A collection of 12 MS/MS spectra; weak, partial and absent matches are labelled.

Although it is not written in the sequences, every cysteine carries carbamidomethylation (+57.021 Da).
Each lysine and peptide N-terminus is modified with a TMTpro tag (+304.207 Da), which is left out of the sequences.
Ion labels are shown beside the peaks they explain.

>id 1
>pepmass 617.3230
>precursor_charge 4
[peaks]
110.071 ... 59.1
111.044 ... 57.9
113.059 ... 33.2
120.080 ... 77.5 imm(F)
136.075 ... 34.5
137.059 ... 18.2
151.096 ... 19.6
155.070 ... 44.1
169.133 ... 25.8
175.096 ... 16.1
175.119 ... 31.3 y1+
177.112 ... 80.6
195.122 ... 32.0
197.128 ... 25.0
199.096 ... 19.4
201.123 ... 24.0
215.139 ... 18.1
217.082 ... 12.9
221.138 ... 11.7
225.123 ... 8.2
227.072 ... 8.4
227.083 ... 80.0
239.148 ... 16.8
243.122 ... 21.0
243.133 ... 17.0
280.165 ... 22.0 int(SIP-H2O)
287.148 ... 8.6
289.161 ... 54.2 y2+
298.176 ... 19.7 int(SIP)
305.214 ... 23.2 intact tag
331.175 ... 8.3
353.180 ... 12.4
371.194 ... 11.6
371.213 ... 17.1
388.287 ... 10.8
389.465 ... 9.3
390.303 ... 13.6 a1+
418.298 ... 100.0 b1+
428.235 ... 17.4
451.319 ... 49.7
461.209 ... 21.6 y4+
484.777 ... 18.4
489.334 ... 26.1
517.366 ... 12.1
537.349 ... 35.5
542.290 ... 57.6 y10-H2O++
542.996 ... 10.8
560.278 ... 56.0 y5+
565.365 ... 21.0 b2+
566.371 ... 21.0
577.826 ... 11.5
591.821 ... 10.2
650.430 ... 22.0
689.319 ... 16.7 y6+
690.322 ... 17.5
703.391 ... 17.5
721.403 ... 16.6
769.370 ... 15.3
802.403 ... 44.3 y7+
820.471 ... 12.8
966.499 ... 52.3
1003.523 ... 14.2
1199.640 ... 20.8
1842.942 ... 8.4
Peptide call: IFTDDGDSIPVTVLEVGDNR [good, 90%]
Mass error: +0.8 ppm
Bonds covered: 8 of 19
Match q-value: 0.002

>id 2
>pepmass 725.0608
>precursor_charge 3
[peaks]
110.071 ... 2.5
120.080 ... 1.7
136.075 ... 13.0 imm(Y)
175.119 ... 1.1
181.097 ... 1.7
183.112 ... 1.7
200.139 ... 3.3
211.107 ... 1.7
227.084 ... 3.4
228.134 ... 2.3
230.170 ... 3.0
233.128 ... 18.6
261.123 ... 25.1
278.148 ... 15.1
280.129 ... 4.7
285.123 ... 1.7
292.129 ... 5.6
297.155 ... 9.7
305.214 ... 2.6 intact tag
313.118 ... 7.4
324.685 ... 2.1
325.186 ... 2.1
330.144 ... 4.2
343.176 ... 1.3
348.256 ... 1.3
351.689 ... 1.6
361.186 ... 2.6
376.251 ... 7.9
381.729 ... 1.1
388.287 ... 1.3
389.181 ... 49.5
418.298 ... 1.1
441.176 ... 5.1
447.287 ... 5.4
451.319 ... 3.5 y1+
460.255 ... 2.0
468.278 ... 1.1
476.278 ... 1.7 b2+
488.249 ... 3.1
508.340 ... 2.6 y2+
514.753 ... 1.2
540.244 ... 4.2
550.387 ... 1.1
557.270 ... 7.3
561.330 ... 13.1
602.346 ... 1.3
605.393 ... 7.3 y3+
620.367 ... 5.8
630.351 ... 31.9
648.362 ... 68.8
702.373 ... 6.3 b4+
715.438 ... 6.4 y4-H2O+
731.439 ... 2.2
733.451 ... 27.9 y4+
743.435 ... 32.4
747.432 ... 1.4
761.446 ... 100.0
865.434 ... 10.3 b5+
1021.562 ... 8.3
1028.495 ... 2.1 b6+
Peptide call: GNPEYYVAEIQPGK [good, 90%]
Mass error: -4.9 ppm
Bonds covered: 8 of 13
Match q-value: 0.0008

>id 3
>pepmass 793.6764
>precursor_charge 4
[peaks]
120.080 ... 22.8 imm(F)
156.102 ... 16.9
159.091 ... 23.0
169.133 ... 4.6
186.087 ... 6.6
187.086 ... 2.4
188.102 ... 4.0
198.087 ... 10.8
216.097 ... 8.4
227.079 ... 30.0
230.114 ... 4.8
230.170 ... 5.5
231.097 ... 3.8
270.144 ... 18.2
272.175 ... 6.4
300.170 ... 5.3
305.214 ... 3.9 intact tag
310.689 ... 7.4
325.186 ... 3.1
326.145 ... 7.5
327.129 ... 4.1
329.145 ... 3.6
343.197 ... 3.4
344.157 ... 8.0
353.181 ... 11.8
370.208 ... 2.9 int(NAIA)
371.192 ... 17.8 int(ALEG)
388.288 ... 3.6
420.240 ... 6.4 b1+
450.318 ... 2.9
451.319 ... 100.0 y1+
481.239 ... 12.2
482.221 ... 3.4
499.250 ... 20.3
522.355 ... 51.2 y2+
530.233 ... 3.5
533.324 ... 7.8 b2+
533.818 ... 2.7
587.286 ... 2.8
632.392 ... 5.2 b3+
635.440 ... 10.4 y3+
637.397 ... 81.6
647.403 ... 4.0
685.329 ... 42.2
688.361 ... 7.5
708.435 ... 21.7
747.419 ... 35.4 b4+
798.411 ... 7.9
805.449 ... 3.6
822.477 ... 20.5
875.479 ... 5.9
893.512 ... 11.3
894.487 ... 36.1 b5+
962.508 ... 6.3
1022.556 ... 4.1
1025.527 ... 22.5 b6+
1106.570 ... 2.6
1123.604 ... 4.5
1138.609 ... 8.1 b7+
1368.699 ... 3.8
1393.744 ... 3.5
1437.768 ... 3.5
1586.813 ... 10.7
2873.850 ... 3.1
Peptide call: DLVDFMISGPVM(+15.99)VQALEGENAIAK [good, 90%]
Mass error: -2.8 ppm
Bonds covered: 10 of 23
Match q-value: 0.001

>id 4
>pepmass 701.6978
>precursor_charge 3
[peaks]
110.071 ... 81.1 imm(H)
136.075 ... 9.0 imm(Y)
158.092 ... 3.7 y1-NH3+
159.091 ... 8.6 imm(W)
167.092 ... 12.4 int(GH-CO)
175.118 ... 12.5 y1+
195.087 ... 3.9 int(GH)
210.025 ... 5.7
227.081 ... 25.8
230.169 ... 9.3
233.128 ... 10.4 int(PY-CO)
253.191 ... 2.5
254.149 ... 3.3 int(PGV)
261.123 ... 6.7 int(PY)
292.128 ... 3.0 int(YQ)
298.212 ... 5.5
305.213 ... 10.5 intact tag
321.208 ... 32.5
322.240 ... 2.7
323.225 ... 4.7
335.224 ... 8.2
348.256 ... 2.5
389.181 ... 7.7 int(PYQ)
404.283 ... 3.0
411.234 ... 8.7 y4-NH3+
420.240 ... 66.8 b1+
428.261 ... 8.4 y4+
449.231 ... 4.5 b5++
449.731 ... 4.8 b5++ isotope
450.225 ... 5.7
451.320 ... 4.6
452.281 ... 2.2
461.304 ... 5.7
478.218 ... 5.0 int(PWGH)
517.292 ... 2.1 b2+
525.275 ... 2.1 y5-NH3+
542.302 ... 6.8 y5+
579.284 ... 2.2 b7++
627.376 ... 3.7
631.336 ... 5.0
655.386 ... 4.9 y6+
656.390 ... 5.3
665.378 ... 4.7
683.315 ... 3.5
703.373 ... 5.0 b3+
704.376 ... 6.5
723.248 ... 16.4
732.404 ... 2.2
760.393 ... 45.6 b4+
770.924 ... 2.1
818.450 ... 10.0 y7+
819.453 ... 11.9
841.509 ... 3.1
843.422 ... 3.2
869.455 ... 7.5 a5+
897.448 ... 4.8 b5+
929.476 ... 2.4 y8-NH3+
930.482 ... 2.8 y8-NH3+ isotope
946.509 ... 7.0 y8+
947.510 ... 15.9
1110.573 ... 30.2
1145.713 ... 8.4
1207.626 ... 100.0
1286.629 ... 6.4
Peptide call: DPWGHPYQYLNPGVR [firm, 99%]
Mass error: +2.7 ppm
Bonds covered: 11 of 14
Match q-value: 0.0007

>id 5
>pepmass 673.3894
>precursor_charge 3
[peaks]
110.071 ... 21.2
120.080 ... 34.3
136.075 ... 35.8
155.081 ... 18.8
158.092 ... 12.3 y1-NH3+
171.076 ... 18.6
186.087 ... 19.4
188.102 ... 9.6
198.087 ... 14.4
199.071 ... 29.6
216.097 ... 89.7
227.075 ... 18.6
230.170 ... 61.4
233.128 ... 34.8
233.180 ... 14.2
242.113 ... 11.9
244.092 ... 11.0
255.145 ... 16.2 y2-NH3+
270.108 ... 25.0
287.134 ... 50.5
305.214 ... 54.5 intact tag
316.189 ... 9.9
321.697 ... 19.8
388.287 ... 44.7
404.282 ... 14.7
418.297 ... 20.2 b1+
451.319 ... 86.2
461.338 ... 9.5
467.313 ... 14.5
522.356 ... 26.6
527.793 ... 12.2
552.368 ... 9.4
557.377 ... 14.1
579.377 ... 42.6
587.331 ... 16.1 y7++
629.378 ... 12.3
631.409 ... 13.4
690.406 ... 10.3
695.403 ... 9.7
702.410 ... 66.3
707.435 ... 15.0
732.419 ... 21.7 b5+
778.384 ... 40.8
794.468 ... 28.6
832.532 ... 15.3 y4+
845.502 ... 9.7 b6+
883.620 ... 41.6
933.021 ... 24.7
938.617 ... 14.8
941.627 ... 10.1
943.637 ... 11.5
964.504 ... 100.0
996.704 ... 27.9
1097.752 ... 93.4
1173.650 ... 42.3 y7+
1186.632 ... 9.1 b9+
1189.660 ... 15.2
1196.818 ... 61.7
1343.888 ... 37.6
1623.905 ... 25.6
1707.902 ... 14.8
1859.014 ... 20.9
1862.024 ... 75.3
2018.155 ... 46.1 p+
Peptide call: LGGAELPEDQKPR [good, 90%]
Mass error: +0.5 ppm
Bonds covered: 4 of 12
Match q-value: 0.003

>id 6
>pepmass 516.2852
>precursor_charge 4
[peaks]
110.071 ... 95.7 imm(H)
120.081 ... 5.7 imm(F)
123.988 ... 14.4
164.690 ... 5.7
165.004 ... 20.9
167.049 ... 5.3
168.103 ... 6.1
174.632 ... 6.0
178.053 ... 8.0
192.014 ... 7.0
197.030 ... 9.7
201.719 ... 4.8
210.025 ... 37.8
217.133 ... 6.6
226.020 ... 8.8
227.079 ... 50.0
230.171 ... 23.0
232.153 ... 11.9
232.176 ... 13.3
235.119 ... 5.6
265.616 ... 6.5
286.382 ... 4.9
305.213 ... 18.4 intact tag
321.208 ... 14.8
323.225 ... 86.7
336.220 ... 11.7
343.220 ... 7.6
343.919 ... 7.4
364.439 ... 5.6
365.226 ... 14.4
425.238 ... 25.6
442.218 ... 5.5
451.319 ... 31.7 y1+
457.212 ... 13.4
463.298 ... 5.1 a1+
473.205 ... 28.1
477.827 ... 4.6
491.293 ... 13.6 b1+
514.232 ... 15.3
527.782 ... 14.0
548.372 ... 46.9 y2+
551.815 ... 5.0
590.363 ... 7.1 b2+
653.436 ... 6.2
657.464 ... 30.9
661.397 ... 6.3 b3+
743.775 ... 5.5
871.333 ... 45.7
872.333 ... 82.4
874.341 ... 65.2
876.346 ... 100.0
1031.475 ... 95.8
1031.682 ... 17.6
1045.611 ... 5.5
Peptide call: WVAM(+15.99)HHPFTSPK [good, 90%]
Mass error: +0.1 ppm
Bonds covered: 5 of 11
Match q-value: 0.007

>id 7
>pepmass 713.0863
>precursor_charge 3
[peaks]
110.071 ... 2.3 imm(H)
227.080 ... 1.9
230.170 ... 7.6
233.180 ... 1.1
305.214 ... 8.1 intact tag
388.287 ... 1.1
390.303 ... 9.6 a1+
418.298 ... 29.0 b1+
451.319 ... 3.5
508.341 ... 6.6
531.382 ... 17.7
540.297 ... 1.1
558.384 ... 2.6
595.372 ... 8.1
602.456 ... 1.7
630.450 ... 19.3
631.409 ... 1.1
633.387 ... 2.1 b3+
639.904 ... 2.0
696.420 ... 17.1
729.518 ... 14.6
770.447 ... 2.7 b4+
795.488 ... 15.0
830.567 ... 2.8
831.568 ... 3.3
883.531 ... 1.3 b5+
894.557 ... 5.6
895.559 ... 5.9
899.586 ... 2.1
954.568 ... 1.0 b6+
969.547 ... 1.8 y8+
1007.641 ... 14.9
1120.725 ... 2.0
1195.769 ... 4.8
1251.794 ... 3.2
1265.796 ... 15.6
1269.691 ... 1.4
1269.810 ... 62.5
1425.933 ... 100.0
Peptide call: LSQHLALTPQLQQSIR [good, 90%]
Mass error: +1.4 ppm
Bonds covered: 6 of 15
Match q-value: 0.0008

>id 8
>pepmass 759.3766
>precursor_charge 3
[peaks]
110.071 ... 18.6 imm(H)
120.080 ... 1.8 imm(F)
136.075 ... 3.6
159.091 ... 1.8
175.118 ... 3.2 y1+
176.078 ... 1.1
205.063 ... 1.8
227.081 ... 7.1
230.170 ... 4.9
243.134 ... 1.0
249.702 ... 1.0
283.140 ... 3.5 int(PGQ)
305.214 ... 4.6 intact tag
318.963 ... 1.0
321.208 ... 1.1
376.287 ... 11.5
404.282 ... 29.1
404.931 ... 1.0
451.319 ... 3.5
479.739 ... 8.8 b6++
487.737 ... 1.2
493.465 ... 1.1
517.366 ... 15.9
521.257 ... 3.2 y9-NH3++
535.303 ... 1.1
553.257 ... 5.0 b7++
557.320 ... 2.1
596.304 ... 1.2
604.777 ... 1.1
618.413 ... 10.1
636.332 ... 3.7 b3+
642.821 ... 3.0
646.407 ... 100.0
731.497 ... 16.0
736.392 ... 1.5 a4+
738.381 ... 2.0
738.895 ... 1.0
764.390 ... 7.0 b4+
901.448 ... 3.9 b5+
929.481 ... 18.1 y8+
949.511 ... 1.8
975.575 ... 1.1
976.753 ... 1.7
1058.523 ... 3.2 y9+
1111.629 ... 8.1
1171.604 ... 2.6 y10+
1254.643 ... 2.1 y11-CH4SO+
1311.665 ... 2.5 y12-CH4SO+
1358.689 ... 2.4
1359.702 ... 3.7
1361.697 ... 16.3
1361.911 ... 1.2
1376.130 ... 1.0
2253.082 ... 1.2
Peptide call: MAEQHGM(+15.99)IEPFEPGQVR [firm, 99%]
Mass error: +1.3 ppm
Bonds covered: 8 of 16
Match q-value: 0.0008

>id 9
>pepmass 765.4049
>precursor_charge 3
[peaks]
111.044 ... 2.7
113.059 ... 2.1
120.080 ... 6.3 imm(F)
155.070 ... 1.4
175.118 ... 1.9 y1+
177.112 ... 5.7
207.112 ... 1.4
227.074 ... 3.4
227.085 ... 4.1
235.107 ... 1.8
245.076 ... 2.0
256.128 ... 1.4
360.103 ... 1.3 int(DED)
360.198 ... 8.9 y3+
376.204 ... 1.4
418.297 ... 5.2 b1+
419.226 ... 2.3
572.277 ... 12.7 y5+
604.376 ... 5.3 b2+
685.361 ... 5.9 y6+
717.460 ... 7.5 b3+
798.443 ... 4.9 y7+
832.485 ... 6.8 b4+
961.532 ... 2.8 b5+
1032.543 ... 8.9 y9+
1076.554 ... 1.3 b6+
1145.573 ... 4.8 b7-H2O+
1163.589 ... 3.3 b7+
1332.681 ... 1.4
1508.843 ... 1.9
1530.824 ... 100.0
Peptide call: LWLDEDSVSFILPDGQR [firm, 99%]
Mass error: +0.6 ppm
Bonds covered: 13 of 16
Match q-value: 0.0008

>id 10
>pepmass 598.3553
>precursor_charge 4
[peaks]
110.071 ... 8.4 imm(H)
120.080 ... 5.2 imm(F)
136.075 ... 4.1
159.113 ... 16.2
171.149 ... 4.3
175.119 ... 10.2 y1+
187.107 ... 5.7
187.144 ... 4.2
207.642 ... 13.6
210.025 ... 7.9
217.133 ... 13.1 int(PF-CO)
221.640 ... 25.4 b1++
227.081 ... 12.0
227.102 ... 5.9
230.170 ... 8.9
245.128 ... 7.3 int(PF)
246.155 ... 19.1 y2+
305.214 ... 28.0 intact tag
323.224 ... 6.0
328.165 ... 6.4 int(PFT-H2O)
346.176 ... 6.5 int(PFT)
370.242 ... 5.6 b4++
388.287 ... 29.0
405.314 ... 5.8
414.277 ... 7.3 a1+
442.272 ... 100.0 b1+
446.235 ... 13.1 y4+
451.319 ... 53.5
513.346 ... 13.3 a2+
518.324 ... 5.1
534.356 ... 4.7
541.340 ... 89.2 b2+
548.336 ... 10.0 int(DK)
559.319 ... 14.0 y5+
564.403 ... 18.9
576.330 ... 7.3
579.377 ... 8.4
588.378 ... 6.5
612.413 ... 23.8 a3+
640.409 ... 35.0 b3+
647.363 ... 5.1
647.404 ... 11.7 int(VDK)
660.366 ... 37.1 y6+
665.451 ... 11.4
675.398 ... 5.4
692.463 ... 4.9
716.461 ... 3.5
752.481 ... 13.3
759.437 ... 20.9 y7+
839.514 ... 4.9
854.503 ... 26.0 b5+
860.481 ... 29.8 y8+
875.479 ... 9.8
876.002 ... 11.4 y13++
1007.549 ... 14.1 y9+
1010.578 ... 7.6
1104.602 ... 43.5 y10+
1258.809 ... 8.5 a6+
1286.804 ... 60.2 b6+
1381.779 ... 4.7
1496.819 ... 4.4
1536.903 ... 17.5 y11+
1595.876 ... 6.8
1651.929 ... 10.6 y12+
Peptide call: HVVVDKPFTVTLAEAR [firm, 99%]
Mass error: -2.4 ppm
Bonds covered: 14 of 15
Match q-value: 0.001

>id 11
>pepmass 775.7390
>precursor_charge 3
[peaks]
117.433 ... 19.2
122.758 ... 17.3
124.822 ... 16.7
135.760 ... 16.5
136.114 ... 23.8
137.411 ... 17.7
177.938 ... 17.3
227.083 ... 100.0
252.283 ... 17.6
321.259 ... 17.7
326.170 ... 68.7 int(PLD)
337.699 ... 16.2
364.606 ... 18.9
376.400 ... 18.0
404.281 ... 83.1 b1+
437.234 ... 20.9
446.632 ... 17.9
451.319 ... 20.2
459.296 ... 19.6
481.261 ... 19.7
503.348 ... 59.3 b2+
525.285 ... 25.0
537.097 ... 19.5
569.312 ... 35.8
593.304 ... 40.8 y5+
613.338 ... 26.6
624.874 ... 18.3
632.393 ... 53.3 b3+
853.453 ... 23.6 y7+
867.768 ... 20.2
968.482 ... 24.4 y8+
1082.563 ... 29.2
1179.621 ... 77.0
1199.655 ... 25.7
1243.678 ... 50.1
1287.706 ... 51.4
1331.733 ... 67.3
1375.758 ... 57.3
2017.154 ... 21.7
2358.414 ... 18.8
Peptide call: VVETNEGNPLDFIAAFER [good, 90%]
Mass error: -0.9 ppm
Bonds covered: 6 of 17
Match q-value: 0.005

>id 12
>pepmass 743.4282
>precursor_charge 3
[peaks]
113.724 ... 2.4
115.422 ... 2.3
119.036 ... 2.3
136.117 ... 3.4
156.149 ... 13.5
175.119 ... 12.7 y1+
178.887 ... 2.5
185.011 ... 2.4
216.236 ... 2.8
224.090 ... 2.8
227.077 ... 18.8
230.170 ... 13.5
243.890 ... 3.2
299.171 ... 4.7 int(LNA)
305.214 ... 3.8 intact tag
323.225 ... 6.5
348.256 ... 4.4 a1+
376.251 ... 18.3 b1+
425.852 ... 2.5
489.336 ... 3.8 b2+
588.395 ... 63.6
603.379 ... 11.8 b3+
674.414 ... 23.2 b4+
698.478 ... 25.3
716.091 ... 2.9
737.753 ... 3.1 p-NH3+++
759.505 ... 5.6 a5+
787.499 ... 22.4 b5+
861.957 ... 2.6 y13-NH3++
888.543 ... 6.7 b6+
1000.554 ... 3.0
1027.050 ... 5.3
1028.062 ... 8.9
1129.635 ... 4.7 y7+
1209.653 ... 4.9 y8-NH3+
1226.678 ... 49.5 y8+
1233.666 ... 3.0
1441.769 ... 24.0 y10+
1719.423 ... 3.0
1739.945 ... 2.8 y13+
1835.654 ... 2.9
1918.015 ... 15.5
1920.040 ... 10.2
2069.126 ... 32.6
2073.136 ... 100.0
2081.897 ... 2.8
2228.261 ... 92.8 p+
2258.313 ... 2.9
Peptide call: ALNAITNPGTNSYKR [tentative, 50%] / ALNALTNPGTNSYKR [tentative, 50%]
Leucine and isoleucine cannot be told apart here.

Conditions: enzyme=trypsin. Instrument: Orbitrap Exploris 480. Peaks come from MaxQuant's processed lists, in which most multiply charged fragments are given as 1+.